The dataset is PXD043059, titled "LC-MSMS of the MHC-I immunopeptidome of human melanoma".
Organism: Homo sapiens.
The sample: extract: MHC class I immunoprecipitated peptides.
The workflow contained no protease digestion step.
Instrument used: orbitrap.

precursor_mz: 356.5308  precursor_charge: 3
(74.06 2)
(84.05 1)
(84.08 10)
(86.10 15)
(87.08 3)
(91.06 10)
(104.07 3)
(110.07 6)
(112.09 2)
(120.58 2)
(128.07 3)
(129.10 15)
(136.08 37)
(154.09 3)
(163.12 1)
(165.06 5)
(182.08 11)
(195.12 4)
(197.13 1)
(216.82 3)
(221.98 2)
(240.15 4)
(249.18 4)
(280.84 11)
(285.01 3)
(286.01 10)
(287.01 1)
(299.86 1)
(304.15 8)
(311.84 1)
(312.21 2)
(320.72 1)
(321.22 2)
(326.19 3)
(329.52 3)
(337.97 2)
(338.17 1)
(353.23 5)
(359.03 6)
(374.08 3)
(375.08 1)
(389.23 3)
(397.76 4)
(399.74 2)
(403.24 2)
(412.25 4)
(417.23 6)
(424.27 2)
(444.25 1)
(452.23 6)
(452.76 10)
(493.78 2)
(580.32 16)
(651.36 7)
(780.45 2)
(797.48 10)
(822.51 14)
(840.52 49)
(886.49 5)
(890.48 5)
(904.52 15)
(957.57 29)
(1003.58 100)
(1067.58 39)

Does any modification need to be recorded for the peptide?
Yes, the peptide bears oxidation on M2.

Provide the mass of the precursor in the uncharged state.
1066.571 Da, where the mass equals 3 times (m/z − 1.00728).

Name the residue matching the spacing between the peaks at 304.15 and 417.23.
Difference 113.08, in line with leucine or isoleucine (L/I) (residue mass 113.08).

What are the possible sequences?
RM[Oxidation]LAKRGGY - firm

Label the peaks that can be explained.
84.08 -> imm. K-NH3 | 86.10 -> imm. L/I | 112.09 -> imm. R-NH3 | 136.08 -> imm. Y | 182.08 -> y_1 | 240.15 -> b_2-CH4SO | 304.15 -> b_2 | 326.19 -> y_6 2+ | 353.23 -> b_3-CH4SO | 389.23 -> a_3 | 417.23 -> b_3 | 424.27 -> b_4-CH4SO | 452.23 -> y_4 | 580.32 -> y_5 | 651.36 -> y_6 | 822.51 -> b_8-CH4SO | 886.49 -> b_8 | 1067.58 -> p

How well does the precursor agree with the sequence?
Referenced to the computed m/z of 356.5308, the error is 0.0 ppm.

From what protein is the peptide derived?
Hypoxia-inducible factor 1-alpha (HIF1A, Q16665), residues 306 to 314.

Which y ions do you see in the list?
y1, y4, y5 and y6.